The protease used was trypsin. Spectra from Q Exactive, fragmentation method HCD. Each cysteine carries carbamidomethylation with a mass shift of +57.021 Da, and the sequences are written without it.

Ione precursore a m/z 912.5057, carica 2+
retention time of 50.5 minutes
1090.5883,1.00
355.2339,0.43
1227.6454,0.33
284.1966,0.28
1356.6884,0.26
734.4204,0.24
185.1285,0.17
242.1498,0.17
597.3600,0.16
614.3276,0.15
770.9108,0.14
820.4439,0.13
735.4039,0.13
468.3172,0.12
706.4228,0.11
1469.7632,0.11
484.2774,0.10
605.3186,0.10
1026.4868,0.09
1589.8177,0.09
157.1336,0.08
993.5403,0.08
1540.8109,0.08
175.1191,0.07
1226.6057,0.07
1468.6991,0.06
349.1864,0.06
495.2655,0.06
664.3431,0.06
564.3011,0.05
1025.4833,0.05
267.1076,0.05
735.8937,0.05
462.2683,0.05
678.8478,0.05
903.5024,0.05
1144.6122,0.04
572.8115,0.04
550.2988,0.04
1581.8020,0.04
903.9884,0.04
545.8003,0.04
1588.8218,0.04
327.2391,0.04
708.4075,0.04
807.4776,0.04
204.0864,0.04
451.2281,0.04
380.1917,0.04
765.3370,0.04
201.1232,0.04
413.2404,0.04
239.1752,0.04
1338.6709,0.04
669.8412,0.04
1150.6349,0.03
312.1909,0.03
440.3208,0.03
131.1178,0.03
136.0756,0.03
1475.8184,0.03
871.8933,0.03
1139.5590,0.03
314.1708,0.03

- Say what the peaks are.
  175.1191 (y1 +R), 349.1864 (y3 +SS), 462.2683 (y4 +I), 708.4075 (y6 +FV), 807.4776 (y7 +V), 993.5403 (y9 +GE), 1090.5883 (y10 +P), 545.8003 (y10^2), 1227.6454 (y11 +H), 614.3276 (y11^2), 1356.6884 (y12 +E), 678.8478 (y12^2), 1469.7632 (y13 +I), 1540.8109 (y14 +A), 770.9108 (y14^2), 820.4439 (y15^2 +V), 185.1285 (b2 +AI), 284.1966 (b3 +V), 355.2339 (b4 +A), 468.3172 (b5 +I), 597.3600 (b6 +E), 734.4204 (b7 +H), 1475.8184 (b14), 605.3186 (y11-H2O^2), 1338.6709 (y12-H2O), 669.8412 (y12-H2O^2), 157.1336 (a2), 327.2391 (a4), 440.3208 (a5), 706.4228 (a7), 903.5024 (p-H2O^2), 903.9884 (p-NH3^2), 201.1232 (int(IS)), 267.1076 (int(EH)), 314.1708 (int(AIE)), 380.1917 (int(IEH)), 413.2404 (int(VAIE)), 451.2281 (int(AIEH))

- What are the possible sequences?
  AIVAIEHPGEVFVISSR, firm, 99%

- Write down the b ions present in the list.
  b2, b3, b4, b5, b6, b7 and b14.

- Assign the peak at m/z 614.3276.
  The peak at m/z 614.3276 is y11^2: the last 11 residues (HPGEVFVISSR), charge 2+.

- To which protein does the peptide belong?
  Small ribosomal subunit protein uS2 (PSYICH_LOCUS10625, A0A9P0GHB9), residues 64 to 80.

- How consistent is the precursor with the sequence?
  The m/z calculates to 912.5043, so the error is +1.5 ppm.